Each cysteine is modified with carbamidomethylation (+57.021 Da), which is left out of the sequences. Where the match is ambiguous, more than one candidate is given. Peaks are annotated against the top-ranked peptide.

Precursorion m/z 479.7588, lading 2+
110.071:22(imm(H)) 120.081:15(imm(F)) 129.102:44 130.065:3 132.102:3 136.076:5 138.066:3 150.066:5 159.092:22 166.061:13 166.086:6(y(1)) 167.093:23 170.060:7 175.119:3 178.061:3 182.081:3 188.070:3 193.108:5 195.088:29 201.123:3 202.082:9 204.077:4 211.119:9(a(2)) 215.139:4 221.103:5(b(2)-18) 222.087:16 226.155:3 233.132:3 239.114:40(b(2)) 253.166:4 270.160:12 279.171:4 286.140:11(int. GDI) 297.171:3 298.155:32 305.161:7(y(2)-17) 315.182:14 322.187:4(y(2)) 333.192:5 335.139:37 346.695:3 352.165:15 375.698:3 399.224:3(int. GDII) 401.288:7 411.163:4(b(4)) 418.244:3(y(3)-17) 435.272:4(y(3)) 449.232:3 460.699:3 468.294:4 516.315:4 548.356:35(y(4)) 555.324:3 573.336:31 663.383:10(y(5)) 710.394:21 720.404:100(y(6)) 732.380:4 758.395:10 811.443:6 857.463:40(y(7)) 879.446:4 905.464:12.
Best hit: THGDIIRF
How sure: confident
Modified residues: none
Theoretical neutral mass: 957.5032 Da
Error: -0.2 ppm
Intensity explained: 41%
Source protein: Probable ornithine aminotransferase, mitochondrial (oatr-1, Q18040)
Taxon: Caenorhabditis elegans
Neutral mass: 957.503 Da

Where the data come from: Organism(s): Caenorhabditis elegans. Proteins were subjected to digestion with chymotrypsin.